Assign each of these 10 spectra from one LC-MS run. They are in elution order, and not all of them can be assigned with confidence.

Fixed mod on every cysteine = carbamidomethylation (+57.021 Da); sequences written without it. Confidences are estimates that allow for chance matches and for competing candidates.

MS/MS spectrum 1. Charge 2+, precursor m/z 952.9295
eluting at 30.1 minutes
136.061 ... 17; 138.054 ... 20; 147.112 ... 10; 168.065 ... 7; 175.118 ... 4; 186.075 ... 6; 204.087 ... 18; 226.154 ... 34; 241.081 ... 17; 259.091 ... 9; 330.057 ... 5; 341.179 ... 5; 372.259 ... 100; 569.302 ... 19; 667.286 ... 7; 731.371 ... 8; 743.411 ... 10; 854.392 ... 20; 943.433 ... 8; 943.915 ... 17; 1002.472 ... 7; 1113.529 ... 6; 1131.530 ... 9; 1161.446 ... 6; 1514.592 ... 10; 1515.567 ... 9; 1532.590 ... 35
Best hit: EEEEQKESGDGAAGDPKK isolated at M+1
Est. probability: 90%
Not ruled out: none in contention
Calculated mass: 1902.8443 Da | Protein match: PDGFA associated protein 1 (PDAP1, F7BKG0)
Ion assignments:
136.061 ... 17 = ?; 138.054 ... 20 = ?; 147.112 ... 10 = y(1); 168.065 ... 7 = ?; 175.118 ... 4 = ?; 186.075 ... 6 = ?; 204.087 ... 18 = ?; 226.154 ... 34 = PK internal; 241.081 ... 17 = b(2)-18; 259.091 ... 9 = b(2); 330.057 ... 5 = ?; 341.179 ... 5 = DPK internal; 372.259 ... 100 = y(3); 569.302 ... 19 = ?; 667.286 ... 7 = ?; 731.371 ... 8 = ?; 743.411 ... 10 = y(8); 854.392 ... 20 = ?; 943.433 ... 8 = p-18(2+); 943.915 ... 17 = p-17(2+); 1002.472 ... 7 = y(11); 1113.529 ... 6 = ?; 1131.530 ... 9 = y(12); 1161.446 ... 6 = b(10); 1514.592 ... 10 = b(15)-18; 1515.567 ... 9 = b(15)-17; 1532.590 ... 35 = b(15)

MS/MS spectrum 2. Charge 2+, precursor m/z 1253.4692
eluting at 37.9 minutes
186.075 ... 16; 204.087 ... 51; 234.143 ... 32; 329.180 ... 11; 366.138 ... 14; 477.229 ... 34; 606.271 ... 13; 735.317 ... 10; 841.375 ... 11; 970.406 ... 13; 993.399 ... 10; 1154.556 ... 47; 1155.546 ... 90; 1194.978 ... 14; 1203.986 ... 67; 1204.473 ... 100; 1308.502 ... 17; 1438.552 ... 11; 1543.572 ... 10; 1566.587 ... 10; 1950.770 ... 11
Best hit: KAEQGS(+79.97)EEEEGEEEEEEGGESK isolated at M+1
Est. probability: 90%
Not ruled out: none in contention
Calculated mass: 2503.9235 Da
Ion assignments:
186.075 ... 16 = ?; 204.087 ... 51 = ?; 234.143 ... 32 = y(2); 329.180 ... 11 = b(3); 366.138 ... 14 = ?; 477.229 ... 34 = y(5); 606.271 ... 13 = y(6); 735.317 ... 10 = y(7); 841.375 ... 11 = ?; 970.406 ... 13 = b(9)-98; 993.399 ... 10 = y(9); 1154.556 ... 47 = ?; 1155.546 ... 90 = ?; 1194.978 ... 14 = ?; 1203.986 ... 67 = p-98(2+); 1204.473 ... 100 = ?; 1308.502 ... 17 = y(12); 1438.552 ... 11 = ?; 1543.572 ... 10 = ?; 1566.587 ... 10 = y(14); 1950.770 ... 11 = ?

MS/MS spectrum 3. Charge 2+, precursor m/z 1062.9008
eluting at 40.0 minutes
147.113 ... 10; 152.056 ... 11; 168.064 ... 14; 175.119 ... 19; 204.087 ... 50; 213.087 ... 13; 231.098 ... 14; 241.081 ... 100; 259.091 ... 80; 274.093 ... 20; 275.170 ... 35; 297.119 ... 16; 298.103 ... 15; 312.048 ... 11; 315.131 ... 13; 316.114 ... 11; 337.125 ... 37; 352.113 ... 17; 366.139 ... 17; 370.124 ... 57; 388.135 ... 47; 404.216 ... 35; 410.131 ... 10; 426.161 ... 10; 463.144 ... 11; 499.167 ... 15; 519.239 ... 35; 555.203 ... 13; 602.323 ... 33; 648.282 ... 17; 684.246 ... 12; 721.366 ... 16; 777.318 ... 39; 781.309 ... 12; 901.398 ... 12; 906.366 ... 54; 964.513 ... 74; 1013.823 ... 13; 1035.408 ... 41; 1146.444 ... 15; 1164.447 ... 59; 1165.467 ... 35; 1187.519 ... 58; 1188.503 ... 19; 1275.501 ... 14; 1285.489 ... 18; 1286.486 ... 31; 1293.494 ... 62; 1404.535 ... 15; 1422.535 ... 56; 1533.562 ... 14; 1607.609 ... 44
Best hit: EEEEGQEEEEEEEDEGAK isolated at M+1
Est. probability: 99%
Not ruled out: none in contention
Calculated mass: 2122.7822 Da
Ion assignments:
147.113 ... 10 = y(1); 152.056 ... 11 = ?; 168.064 ... 14 = ?; 175.119 ... 19 = ?; 204.087 ... 50 = ?; 213.087 ... 13 = ?; 231.098 ... 14 = a(2); 241.081 ... 100 = b(2)-18; 259.091 ... 80 = b(2); 274.093 ... 20 = ?; 275.170 ... 35 = y(3); 297.119 ... 16 = EGQ-18 internal; 298.103 ... 15 = EEG-18 internal; 312.048 ... 11 = ?; 315.131 ... 13 = EGQ internal; 316.114 ... 11 = EEG internal; 337.125 ... 37 = ?; 352.113 ... 17 = ?; 366.139 ... 17 = ?; 370.124 ... 57 = b(3)-18; 388.135 ... 47 = b(3); 404.216 ... 35 = y(4); 410.131 ... 10 = ?; 426.161 ... 10 = ?; 463.144 ... 11 = ?; 499.167 ... 15 = b(4)-18; 519.239 ... 35 = y(5); 555.203 ... 13 = ?; 602.323 ... 33 = ?; 648.282 ... 17 = y(6); 684.246 ... 12 = b(6)-18; 721.366 ... 16 = ?; 777.318 ... 39 = y(7); 781.309 ... 12 = ?; 901.398 ... 12 = ?; 906.366 ... 54 = y(8); 964.513 ... 74 = ?; 1013.823 ... 13 = ?; 1035.408 ... 41 = y(9); 1146.444 ... 15 = y(10)-18; 1164.447 ... 59 = y(10); 1165.467 ... 35 = ?; 1187.519 ... 58 = ?; 1188.503 ... 19 = ?; 1275.501 ... 14 = ?; 1285.489 ... 18 = ?; 1286.486 ... 31 = ?; 1293.494 ... 62 = y(11); 1404.535 ... 15 = y(12)-18; 1422.535 ... 56 = y(12); 1533.562 ... 14 = y(13)-17; 1607.609 ... 44 = y(14)

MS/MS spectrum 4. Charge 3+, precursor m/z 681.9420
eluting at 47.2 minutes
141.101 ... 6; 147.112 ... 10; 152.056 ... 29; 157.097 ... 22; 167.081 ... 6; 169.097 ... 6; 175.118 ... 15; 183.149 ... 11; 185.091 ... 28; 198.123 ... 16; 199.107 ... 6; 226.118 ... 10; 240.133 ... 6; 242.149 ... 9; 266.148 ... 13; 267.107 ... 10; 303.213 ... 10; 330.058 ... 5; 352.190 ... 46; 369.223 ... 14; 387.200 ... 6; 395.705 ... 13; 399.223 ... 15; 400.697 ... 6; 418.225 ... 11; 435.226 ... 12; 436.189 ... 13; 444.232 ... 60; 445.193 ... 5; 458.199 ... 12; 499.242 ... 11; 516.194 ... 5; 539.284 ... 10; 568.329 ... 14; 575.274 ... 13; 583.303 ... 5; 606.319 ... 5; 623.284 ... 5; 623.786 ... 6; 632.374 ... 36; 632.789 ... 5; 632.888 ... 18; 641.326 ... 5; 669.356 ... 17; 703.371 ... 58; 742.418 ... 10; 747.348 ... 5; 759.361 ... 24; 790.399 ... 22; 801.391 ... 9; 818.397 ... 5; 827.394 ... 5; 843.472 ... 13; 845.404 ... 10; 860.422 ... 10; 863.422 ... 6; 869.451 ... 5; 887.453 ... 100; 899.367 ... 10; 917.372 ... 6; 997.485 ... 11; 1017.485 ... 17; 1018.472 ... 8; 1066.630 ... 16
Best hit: T(+79.97)SSKES(+79.97)S(+79.97)PIPSPTSDRK
Est. probability: 20%
Not ruled out: TS(+79.97)SKES(+79.97)S(+79.97)PIPSPTSDRK (confidence 15%); T(+79.97)S(+79.97)SKESS(+79.97)PIPSPTSDRK (confidence 15%); T(+79.97)SS(+79.97)KESS(+79.97)PIPSPTSDRK (confidence 15%); anything else (confidence 35%)
Ion assignments, taking the likeliest candidate:
141.101 ... 6 = ?; 147.112 ... 10 = y(1); 152.056 ... 29 = ?; 157.097 ... 22 = ?; 167.081 ... 6 = ?; 169.097 ... 6 = ?; 175.118 ... 15 = ?; 183.149 ... 11 = ?; 185.091 ... 28 = ?; 198.123 ... 16 = ?; 199.107 ... 6 = ?; 226.118 ... 10 = ?; 240.133 ... 6 = ?; 242.149 ... 9 = ?; 266.148 ... 13 = ?; 267.107 ... 10 = ?; 303.213 ... 10 = y(2); 330.058 ... 5 = ?; 352.190 ... 46 = y(6)(2+); 369.223 ... 14 = ?; 387.200 ... 6 = ?; 395.705 ... 13 = y(7)(2+); 399.223 ... 15 = ?; 400.697 ... 6 = ?; 418.225 ... 11 = ?; 435.226 ... 12 = y(8)-18(2+); 436.189 ... 13 = ?; 444.232 ... 60 = y(8)(2+); 445.193 ... 5 = ?; 458.199 ... 12 = ?; 499.242 ... 11 = ?; 516.194 ... 5 = ?; 539.284 ... 10 = ?; 568.329 ... 14 = ?; 575.274 ... 13 = ?; 583.303 ... 5 = ?; 606.319 ... 5 = y(5); 623.284 ... 5 = ?; 623.786 ... 6 = y(11)-18(2+); 632.374 ... 36 = ?; 632.789 ... 5 = ?; 632.888 ... 18 = ?; 641.326 ... 5 = ?; 669.356 ... 17 = ?; 703.371 ... 58 = y(6); 742.418 ... 10 = ?; 747.348 ... 5 = ?; 759.361 ... 24 = ?; 790.399 ... 22 = y(7); 801.391 ... 9 = ?; 818.397 ... 5 = ?; 827.394 ... 5 = ?; 843.472 ... 13 = ?; 845.404 ... 10 = ?; 860.422 ... 10 = ?; 863.422 ... 6 = ?; 869.451 ... 5 = y(8)-18; 887.453 ... 100 = y(8); 899.367 ... 10 = ?; 917.372 ... 6 = ?; 997.485 ... 11 = ?; 1017.485 ... 17 = ?; 1018.472 ... 8 = ?; 1066.630 ... 16 = ?

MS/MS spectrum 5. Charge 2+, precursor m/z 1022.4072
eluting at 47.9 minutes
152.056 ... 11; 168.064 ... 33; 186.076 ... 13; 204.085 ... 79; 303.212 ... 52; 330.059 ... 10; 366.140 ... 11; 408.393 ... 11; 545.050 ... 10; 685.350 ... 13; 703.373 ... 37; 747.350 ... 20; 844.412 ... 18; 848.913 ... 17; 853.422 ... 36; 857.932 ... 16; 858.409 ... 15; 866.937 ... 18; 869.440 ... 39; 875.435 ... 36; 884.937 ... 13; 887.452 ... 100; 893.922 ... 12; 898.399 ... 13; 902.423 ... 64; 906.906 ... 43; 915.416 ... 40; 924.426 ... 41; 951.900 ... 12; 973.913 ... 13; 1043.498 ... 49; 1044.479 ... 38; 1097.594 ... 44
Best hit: TSS(+79.97)KES(+79.97)S(+79.97)PIPSPTSDRK
Est. probability: 15%
Not ruled out: TS(+79.97)SKES(+79.97)S(+79.97)PIPSPTSDRK (confidence 15%); T(+79.97)SSKES(+79.97)S(+79.97)PIPSPTSDRK (confidence 15%); T(+79.97)SS(+79.97)KESS(+79.97)PIPSPTSDRK (confidence 10%); anything else (confidence 45%)
Ion assignments, taking the likeliest candidate:
152.056 ... 11 = ?; 168.064 ... 33 = ?; 186.076 ... 13 = ?; 204.085 ... 79 = ?; 303.212 ... 52 = y(2); 330.059 ... 10 = ?; 366.140 ... 11 = ?; 408.393 ... 11 = ?; 545.050 ... 10 = ?; 685.350 ... 13 = y(6)-18; 703.373 ... 37 = y(6); 747.350 ... 20 = ?; 844.412 ... 18 = ?; 848.913 ... 17 = ?; 853.422 ... 36 = ?; 857.932 ... 16 = ?; 858.409 ... 15 = ?; 866.937 ... 18 = ?; 869.440 ... 39 = y(8)-18; 875.435 ... 36 = ?; 884.937 ... 13 = ?; 887.452 ... 100 = y(8); 893.922 ... 12 = ?; 898.399 ... 13 = ?; 902.423 ... 64 = ?; 906.906 ... 43 = ?; 915.416 ... 40 = ?; 924.426 ... 41 = ?; 951.900 ... 12 = ?; 973.913 ... 13 = ?; 1043.498 ... 49 = ?; 1044.479 ... 38 = ?; 1097.594 ... 44 = y(10)

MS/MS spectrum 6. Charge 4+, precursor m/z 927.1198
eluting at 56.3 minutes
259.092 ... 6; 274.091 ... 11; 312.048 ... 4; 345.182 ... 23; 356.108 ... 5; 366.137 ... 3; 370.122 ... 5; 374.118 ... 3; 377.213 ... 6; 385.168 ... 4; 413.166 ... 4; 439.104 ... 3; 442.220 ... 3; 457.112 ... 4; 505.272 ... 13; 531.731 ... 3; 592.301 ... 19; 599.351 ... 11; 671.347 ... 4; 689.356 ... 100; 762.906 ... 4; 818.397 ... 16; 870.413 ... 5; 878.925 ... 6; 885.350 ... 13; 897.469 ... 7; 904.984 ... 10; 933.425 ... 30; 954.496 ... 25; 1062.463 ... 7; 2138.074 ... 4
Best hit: S(+79.97)VSEPAEDKKEQESDEEEEEEEEDEPSGATTR isolated at M+1
Est. probability: 30%
Not ruled out: SVSEPAEDKKEQES(+79.97)DEEEEEEEEDEPSGATTR isolated at M+1 (confidence 30%); SVS(+79.97)EPAEDKKEQESDEEEEEEEEDEPSGATTR isolated at M+1 (confidence 25%)
Ion assignments, taking the likeliest candidate:
259.092 ... 6 = EE internal; 274.091 ... 11 = ?; 312.048 ... 4 = ?; 345.182 ... 23 = y(7)(2+); 356.108 ... 5 = DEE-18 internal; 366.137 ... 3 = ?; 370.122 ... 5 = ?; 374.118 ... 3 = DEE internal; 377.213 ... 6 = y(3); 385.168 ... 4 = b(4)-98; 413.166 ... 4 = PAED internal; 439.104 ... 3 = ?; 442.220 ... 3 = ?; 457.112 ... 4 = ?; 505.272 ... 13 = y(5); 531.731 ... 3 = y(10)(2+); 592.301 ... 19 = y(6); 599.351 ... 11 = ?; 671.347 ... 4 = y(7)-18; 689.356 ... 100 = y(7); 762.906 ... 4 = ?; 818.397 ... 16 = y(8); 870.413 ... 5 = ?; 878.925 ... 6 = ?; 885.350 ... 13 = ?; 897.469 ... 7 = ?; 904.984 ... 10 = ?; 933.425 ... 30 = y(9); 954.496 ... 25 = ?; 1062.463 ... 7 = y(10); 2138.074 ... 4 = ?

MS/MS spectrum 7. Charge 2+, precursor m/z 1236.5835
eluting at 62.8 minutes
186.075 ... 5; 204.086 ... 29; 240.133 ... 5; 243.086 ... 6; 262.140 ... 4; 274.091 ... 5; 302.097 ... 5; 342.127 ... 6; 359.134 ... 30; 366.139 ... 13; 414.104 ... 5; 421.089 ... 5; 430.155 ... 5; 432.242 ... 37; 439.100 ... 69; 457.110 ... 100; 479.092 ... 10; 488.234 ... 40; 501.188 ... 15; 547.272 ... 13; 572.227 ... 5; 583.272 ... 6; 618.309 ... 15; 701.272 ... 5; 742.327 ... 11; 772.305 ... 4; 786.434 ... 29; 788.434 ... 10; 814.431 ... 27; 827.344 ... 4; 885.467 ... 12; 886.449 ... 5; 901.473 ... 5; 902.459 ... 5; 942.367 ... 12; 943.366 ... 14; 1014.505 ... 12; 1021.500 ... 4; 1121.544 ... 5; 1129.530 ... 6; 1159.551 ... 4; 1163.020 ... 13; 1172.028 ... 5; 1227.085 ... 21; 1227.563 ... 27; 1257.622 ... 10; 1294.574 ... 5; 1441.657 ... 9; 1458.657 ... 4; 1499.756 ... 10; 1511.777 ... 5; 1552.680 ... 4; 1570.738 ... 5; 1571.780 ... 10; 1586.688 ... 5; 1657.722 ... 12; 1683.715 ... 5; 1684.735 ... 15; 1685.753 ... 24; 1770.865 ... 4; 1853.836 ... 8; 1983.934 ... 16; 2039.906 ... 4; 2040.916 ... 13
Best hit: DDAQAAEAEANKKDEAPVADGVEK isolated at M+1
Est. probability: 99%
Not ruled out: none in contention
Calculated mass: 2470.1460 Da
Ion assignments:
186.075 ... 5 = ?; 204.086 ... 29 = ?; 240.133 ... 5 = ?; 243.086 ... 6 = ?; 262.140 ... 4 = ?; 274.091 ... 5 = ?; 302.097 ... 5 = b(3); 342.127 ... 6 = ?; 359.134 ... 30 = ?; 366.139 ... 13 = ?; 414.104 ... 5 = ?; 421.089 ... 5 = ?; 430.155 ... 5 = b(4); 432.242 ... 37 = y(4); 439.100 ... 69 = ?; 457.110 ... 100 = ?; 479.092 ... 10 = ?; 488.234 ... 40 = ?; 501.188 ... 15 = b(5); 547.272 ... 13 = y(5); 572.227 ... 5 = b(6); 583.272 ... 6 = ?; 618.309 ... 15 = y(6); 701.272 ... 5 = b(7); 742.327 ... 11 = ?; 772.305 ... 4 = b(8); 786.434 ... 29 = ?; 788.434 ... 10 = ?; 814.431 ... 27 = y(8); 827.344 ... 4 = ?; 885.467 ... 12 = y(9); 886.449 ... 5 = ?; 901.473 ... 5 = ?; 902.459 ... 5 = ?; 942.367 ... 12 = ?; 943.366 ... 14 = ?; 1014.505 ... 12 = y(10); 1021.500 ... 4 = y(20)(2+); 1121.544 ... 5 = ?; 1129.530 ... 6 = y(11); 1159.551 ... 4 = ?; 1163.020 ... 13 = b(23)(2+); 1172.028 ... 5 = ?; 1227.085 ... 21 = p-18(2+); 1227.563 ... 27 = p-17(2+); 1257.622 ... 10 = y(12); 1294.574 ... 5 = ?; 1441.657 ... 9 = ?; 1458.657 ... 4 = ?; 1499.756 ... 10 = y(14); 1511.777 ... 5 = ?; 1552.680 ... 4 = ?; 1570.738 ... 5 = ?; 1571.780 ... 10 = ?; 1586.688 ... 5 = b(15); 1657.722 ... 12 = b(16); 1683.715 ... 5 = ?; 1684.735 ... 15 = ?; 1685.753 ... 24 = ?; 1770.865 ... 4 = y(17); 1853.836 ... 8 = b(18); 1983.934 ... 16 = ?; 2039.906 ... 4 = b(20); 2040.916 ... 13 = b(20) M+1

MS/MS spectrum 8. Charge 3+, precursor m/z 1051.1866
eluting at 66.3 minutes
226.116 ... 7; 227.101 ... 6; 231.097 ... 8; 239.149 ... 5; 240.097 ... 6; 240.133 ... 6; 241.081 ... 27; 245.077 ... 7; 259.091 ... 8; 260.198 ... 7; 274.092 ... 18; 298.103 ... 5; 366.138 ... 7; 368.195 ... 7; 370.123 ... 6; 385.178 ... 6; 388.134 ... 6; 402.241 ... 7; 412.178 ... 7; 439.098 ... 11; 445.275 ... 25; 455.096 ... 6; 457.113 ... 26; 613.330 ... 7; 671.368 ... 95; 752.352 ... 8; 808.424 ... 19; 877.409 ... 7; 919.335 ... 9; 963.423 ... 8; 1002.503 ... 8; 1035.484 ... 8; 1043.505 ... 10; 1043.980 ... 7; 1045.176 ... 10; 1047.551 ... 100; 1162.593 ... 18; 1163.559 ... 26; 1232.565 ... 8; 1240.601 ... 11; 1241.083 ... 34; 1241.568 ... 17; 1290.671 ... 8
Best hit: KQQQQQQQQQQQQGHKDPAAHPEGQLK isolated at M+2
Est. probability: 25%
Not ruled out: KQQQQQQQQQ(+0.98)QQQGHKDPAAHPEGQLK isolated at M+1 (confidence 5%); KQQQQQQQQQQ(+0.98)QQGHKDPAAHPEGQLK isolated at M+1 (confidence 5%); KQQQQQQQ(+0.98)QQQQQGHKDPAAHPEGQLK isolated at M+1 (confidence 5%); anything else (confidence 60%)
Ion assignments, taking the likeliest candidate:
226.116 ... 7 = ?; 227.101 ... 6 = PE internal; 231.097 ... 8 = ?; 239.149 ... 5 = b(2)-18; 240.097 ... 6 = ?; 240.133 ... 6 = b(2)-17; 241.081 ... 27 = ?; 245.077 ... 7 = ?; 259.091 ... 8 = ?; 260.198 ... 7 = y(2); 274.092 ... 18 = ?; 298.103 ... 5 = ?; 366.138 ... 7 = ?; 368.195 ... 7 = b(3)-17; 370.123 ... 6 = ?; 385.178 ... 6 = QQQ internal; 388.134 ... 6 = ?; 402.241 ... 7 = ?; 412.178 ... 7 = PEGQ internal; 439.098 ... 11 = ?; 445.275 ... 25 = y(4); 455.096 ... 6 = ?; 457.113 ... 26 = ?; 613.330 ... 7 = ?; 671.368 ... 95 = y(6); 752.352 ... 8 = ?; 808.424 ... 19 = y(7); 877.409 ... 7 = ?; 919.335 ... 9 = ?; 963.423 ... 8 = ?; 1002.503 ... 8 = ?; 1035.484 ... 8 = ?; 1043.505 ... 10 = ?; 1043.980 ... 7 = ?; 1045.176 ... 10 = ?; 1047.551 ... 100 = y(10); 1162.593 ... 18 = y(11); 1163.559 ... 26 = ?; 1232.565 ... 8 = ?; 1240.601 ... 11 = ?; 1241.083 ... 34 = ?; 1241.568 ... 17 = ?; 1290.671 ... 8 = y(12)

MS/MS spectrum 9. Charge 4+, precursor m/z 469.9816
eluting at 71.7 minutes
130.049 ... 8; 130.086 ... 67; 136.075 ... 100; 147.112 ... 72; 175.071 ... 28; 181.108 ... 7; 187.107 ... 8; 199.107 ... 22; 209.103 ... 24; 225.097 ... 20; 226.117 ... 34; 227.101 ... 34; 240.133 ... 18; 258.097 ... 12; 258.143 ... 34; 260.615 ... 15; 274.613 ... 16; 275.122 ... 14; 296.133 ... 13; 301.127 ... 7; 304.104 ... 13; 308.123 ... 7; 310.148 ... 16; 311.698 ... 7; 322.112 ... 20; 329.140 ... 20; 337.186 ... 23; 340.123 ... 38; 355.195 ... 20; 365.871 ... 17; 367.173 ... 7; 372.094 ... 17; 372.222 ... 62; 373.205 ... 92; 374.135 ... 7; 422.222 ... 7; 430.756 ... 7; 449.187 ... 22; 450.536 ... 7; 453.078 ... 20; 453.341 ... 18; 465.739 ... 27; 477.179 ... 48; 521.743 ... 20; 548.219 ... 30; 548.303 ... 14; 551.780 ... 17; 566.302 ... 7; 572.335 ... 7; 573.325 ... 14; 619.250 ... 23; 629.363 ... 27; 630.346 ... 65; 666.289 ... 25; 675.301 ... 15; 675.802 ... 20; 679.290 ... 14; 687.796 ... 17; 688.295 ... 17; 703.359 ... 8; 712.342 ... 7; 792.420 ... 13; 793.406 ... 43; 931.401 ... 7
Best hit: DSHHAARTAHYGSLPQ(+0.98)K
Est. probability: 95%
Not ruled out: none in contention
Calculated mass: 1875.8976 Da | Error: -0.2 ppm
Ion assignments:
130.049 ... 8 = ?; 130.086 ... 67 = y(1)-17; 136.075 ... 100 = Y immonium; 147.112 ... 72 = y(1); 175.071 ... 28 = a(2); 181.108 ... 7 = HA-28 internal; 187.107 ... 8 = y(3)(2+); 199.107 ... 22 = PQ(+0.98)-28 internal; 209.103 ... 24 = HA internal; 225.097 ... 20 = SH internal; 226.117 ... 34 = ?; 227.101 ... 34 = PQ(+0.98) internal; 240.133 ... 18 = ?; 258.097 ... 12 = ?; 258.143 ... 34 = y(2)-18; 260.615 ... 15 = ?; 274.613 ... 16 = b(5)(2+); 275.122 ... 14 = HH internal; 296.133 ... 13 = ?; 301.127 ... 7 = b(6)-18(2+); 304.104 ... 13 = ?; 308.123 ... 7 = YGS internal; 310.148 ... 16 = TAH internal; 311.698 ... 7 = ?; 322.112 ... 20 = b(3)-18; 329.140 ... 20 = ?; 337.186 ... 23 = ?; 340.123 ... 38 = b(3); 355.195 ... 20 = y(3)-18; 365.871 ... 17 = ?; 367.173 ... 7 = ?; 372.094 ... 17 = ?; 372.222 ... 62 = ?; 373.205 ... 92 = y(3); 374.135 ... 7 = ?; 422.222 ... 7 = ?; 430.756 ... 7 = ?; 449.187 ... 22 = a(4); 450.536 ... 7 = ?; 453.078 ... 20 = ?; 453.341 ... 18 = ?; 465.739 ... 27 = y(8)(2+); 477.179 ... 48 = b(4); 521.743 ... 20 = ?; 548.219 ... 30 = b(5); 548.303 ... 14 = ?; 551.780 ... 17 = y(10)(2+); 566.302 ... 7 = ?; 572.335 ... 7 = ?; 573.325 ... 14 = y(5); 619.250 ... 23 = b(6); 629.363 ... 27 = ?; 630.346 ... 65 = y(6); 666.289 ... 25 = ?; 675.301 ... 15 = ?; 675.802 ... 20 = ?; 679.290 ... 14 = ?; 687.796 ... 17 = b(13)-17(2+); 688.295 ... 17 = b(13)-17(2+) M+1; 703.359 ... 8 = ?; 712.342 ... 7 = ?; 792.420 ... 13 = ?; 793.406 ... 43 = y(7); 931.401 ... 7 = ?

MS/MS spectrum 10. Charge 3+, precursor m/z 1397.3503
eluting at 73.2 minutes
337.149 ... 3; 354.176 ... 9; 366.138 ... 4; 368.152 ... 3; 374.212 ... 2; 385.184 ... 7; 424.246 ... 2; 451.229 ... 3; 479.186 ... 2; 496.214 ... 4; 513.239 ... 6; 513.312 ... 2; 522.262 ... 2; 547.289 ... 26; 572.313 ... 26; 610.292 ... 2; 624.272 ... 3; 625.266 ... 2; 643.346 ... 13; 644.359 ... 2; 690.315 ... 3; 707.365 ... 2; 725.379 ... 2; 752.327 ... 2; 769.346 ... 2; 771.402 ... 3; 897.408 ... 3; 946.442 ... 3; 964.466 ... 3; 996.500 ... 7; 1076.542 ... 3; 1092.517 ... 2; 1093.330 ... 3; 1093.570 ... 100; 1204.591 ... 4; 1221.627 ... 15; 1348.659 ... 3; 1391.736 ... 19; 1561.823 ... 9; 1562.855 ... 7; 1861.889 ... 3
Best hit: no peptide assigned

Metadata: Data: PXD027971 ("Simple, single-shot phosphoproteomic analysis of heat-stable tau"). The study's record names Macaca mulatta and Rattus norvegicus. Conditions of this sample: material: dorsolateral prefrontal cortex; time: 19.5 years of age; age group: aged, low tau phosphorylation; extract: heat-stable fraction, TiO2 phosphopeptide enrichment. The proteins underwent trypsin digestion. The spectra were recorded on Q Exactive.